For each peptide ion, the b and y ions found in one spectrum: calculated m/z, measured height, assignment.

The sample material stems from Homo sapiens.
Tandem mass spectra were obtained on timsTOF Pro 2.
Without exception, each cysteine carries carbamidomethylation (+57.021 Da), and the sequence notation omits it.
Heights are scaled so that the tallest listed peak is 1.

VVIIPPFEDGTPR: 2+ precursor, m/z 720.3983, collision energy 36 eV
312.228 0.261 <b3> | 425.312 0.733 <b4>
674.310 0.578 <y6> | 918.432 0.776 <y8>
1015.484 1.000 <y9> | 1128.568 0.578 <y10>
1241.652 0.062 <y11>

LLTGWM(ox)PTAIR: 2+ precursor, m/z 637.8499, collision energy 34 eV
288.203 0.242 <y2> | 328.223 0.373 <b3>
557.341 1.000 <y5> | 571.324 0.456 <b5>
704.376 0.168 <y6> | 718.359 0.218 <b6>
890.455 0.207 <y7> | 947.477 0.166 <y8>
1048.524 0.140 <y9> | 1161.609 0.166 <y10>

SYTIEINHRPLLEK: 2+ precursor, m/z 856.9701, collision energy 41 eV
502.324 0.428 <y4> | 599.376 1.000 <y5>
821.404 0.309 <b7> | 958.463 0.060 <b8>
1006.579 0.507 <y8> | 1114.564 0.548 <b9>
1119.663 0.341 <y9> | 1248.706 0.567 <y10>

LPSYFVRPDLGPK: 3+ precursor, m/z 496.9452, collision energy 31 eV
244.166 0.169 <y2> | 298.176 0.126 <b3>
301.187 0.139 <y3> | 414.271 0.408 <y4>
441.264 0.217 <y8^2> | 514.798 0.290 <y9^2>
529.298 0.109 <y5> | 594.824 0.181 <b10^2>
596.330 0.171 <y10^2> | 608.308 0.013 <b5>
626.351 0.228 <y6> | 639.846 0.713 <y11^2>
688.372 1.000 <y12^2> | 782.452 0.234 <y7>
881.520 0.119 <y8> | 960.530 0.065 <b8>
1028.589 0.092 <y9> | 1075.557 0.087 <b9>
1191.652 0.131 <y10> | 1278.684 0.013 <y11>

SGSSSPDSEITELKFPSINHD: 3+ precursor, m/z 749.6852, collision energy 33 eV
385.147 0.906 <y3> | 415.196 0.472 <y7^2>
650.830 1.000 <y11^2> | 682.315 0.667 <y6>
815.410 0.767 <y14^2> | 829.384 0.591 <y7>
1008.481 0.862 <y18^2>

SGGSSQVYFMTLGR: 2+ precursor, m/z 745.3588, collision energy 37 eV
232.140 0.312 <y2> | 289.114 0.271 <b4>
446.272 0.594 <y4> | 504.205 0.421 <b6>
577.313 0.502 <y5> | 603.273 0.360 <b7>
724.381 0.391 <y6> | 887.444 1.000 <y7>
913.405 0.094 <b9> | 986.513 0.354 <y8>
1044.446 0.100 <b10> | 1114.571 0.138 <y9>
1145.493 0.212 <b11> | 1201.603 0.249 <y10>

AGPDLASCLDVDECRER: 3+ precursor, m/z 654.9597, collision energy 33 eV
341.146 0.566 <b4> | 432.685 0.481 <y6^2>
454.230 0.346 <b5> | 460.263 0.246 <y3>
482.219 0.428 <y7^2> | 596.275 0.411 <y9^2>
676.290 0.463 <y10^2> | 719.806 0.446 <y11^2>
749.336 0.199 <y5> | 755.325 1.000 <y12^2>
811.867 0.769 <y13^2> | 869.380 0.460 <y14^2>
885.413 0.308 <b9> | 917.907 0.334 <y15^2>
1078.458 0.194 <y8>

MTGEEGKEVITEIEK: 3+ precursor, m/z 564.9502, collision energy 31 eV
233.095 0.104 <b2> | 276.155 0.072 <y2>
366.711 0.028 <y6^2> | 389.239 0.167 <y3>
419.159 0.071 <b4> | 431.684 0.086 <b8^2>
481.218 0.198 <b9^2> | 518.282 0.066 <y4>
544.814 0.111 <y9^2> | 548.202 0.069 <b5>
573.324 0.098 <y10^2> | 588.284 0.146 <b11^2>
619.330 0.553 <y5> | 637.846 0.291 <y11^2>
652.806 0.047 <b12^2> | 702.367 0.142 <y12^2>
730.878 0.522 <y13^2> | 732.414 0.283 <y6>
733.319 0.067 <b7> | 773.869 0.052 <b14^2>
781.401 1.000 <y14^2> | 831.482 0.130 <y7>
862.361 0.105 <b8> | 960.525 0.202 <y8>
961.430 0.162 <b9> | 1074.514 0.096 <b10>
1088.620 0.052 <y9> | 1145.641 0.032 <y10>
1175.561 0.089 <b11> | 1274.684 0.038 <y11>
1304.604 0.019 <b12>

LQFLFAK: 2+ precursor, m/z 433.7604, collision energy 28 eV
218.150 0.090 <y2> | 242.150 0.456 <b2>
365.218 0.625 <y3> | 389.218 0.488 <b3>
478.302 0.602 <y4> | 625.371 1.000 <y5>
649.371 0.427 <b5> | 753.429 0.349 <y6>

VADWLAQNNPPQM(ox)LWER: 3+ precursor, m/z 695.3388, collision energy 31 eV
286.140 0.431 <b3> | 304.162 0.351 <y2>
472.219 0.628 <b4> | 488.239 0.454 <y7^2>
490.241 0.767 <y3> | 536.766 0.814 <y8^2>
585.303 1.000 <b5> | 593.787 0.065 <y9^2>
603.325 0.451 <y4> | 650.809 0.466 <y10^2>
656.340 0.351 <b6> | 714.838 0.195 <y11^2>
750.357 0.475 <y12^2> | 750.360 0.286 <y5>
784.399 0.345 <b7> | 806.899 0.525 <y13^2>
878.419 0.109 <y6> | 898.442 0.248 <b8>
975.472 0.254 <y7> | 992.970 0.304 <y16^2>
1012.485 0.354 <b9> | 1072.524 0.180 <y8>
1186.567 0.201 <y9> | 1206.590 0.262 <b11>
1499.706 0.254 <y12>

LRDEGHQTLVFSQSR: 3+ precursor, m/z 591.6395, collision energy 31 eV
354.675 0.529 <b6^2> | 385.219 0.356 <b3>
418.704 0.429 <b7^2> | 418.735 0.133 <y7^2>
469.228 0.873 <b8^2> | 469.259 0.091 <y8^2>
477.242 0.722 <y4> | 514.262 0.324 <b4>
525.770 0.268 <b9^2> | 571.283 0.268 <b5>
575.304 0.392 <b10^2> | 601.817 0.245 <y10^2>
624.310 0.759 <y5> | 630.328 0.189 <y11^2>
692.354 0.336 <b12^2> | 694.849 0.159 <y12^2>
708.342 1.000 <b6> | 723.378 0.616 <y6>
752.363 0.282 <y13^2> | 836.401 0.362 <b7>
836.462 0.690 <y7> | 937.449 0.324 <b8>
937.510 0.340 <y8> | 1065.569 0.332 <y9>
1149.601 0.068 <b10>

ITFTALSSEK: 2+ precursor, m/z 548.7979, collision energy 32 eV
276.155 0.431 <y2> | 363.187 0.420 <y3>
450.219 0.625 <y4> | 463.255 0.251 <b4>
563.304 0.366 <y5> | 634.341 0.344 <y6>
735.388 0.318 <y7> | 882.457 1.000 <y8>
983.504 0.234 <y9>

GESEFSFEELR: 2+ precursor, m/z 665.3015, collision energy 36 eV
274.103 0.247 <b3> | 288.203 0.414 <y2>
403.146 0.380 <b4> | 417.246 0.499 <y3>
546.288 0.508 <y4> | 550.214 0.320 <b5>
637.246 0.288 <b6> | 693.357 0.298 <y5>
780.389 1.000 <y6> | 913.357 0.215 <b8>
927.457 0.782 <y7> | 1056.500 0.264 <y8>
1143.532 0.269 <y9>